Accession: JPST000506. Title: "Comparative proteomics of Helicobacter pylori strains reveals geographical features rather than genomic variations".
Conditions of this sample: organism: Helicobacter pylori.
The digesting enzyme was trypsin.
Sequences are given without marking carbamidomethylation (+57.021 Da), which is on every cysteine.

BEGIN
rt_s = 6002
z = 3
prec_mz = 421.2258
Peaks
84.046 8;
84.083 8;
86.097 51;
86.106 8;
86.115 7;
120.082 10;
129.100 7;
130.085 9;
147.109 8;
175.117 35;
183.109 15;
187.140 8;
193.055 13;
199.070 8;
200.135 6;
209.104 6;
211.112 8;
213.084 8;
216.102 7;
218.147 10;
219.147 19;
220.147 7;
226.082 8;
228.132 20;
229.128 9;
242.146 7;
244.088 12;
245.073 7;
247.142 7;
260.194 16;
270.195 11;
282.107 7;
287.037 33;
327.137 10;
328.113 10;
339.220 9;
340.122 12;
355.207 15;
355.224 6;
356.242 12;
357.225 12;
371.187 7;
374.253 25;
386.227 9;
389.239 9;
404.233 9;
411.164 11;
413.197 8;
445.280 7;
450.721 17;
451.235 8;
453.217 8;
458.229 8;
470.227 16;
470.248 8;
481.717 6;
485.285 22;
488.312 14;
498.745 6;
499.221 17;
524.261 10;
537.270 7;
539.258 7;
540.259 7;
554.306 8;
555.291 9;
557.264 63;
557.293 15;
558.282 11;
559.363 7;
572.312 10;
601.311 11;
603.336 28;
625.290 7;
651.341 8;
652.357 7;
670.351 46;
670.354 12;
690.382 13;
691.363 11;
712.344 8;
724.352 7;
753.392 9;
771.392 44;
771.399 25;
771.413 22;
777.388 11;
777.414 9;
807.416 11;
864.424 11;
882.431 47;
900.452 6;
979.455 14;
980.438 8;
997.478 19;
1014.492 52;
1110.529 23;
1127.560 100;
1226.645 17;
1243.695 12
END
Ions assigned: 260.19: y2 +IK, 488.31: y4 +EV, 603.34: y5 +N(+0.98), 777.39: y7 +SS, 270.20: b2 +RL, 357.23: b3 +S, 485.29: b4 +Q, 572.31: b5 +S, 558.28: b10²⁺, 130.09: y1-NH3, 339.22: b3-H2O, 554.31: b5-H2O, 555.29: b5-NH3, 84.05: immonium E-H2O, 86.10: immonium L/I
Proposed sequence: RLSQSSN(+0.98)EVIK (strong)
Modified residues: deamidation on N7 | Formula: C52H92N16O20 | Monoisotopic mass: 1260.6674 Da | Error: -9.3 ppm | Share of listed intensity explained: 16% | Bonds covered: 8 of 10 | From protein: 50S ribosomal protein L22 (HK440_03265, A0AAE7DU84) | Location: 113-123 | Organism: Helicobacter pylori | Precursor neutral mass: 1260.656 Da | Residues whose order the peaks leave open: R1-L2, E8-V9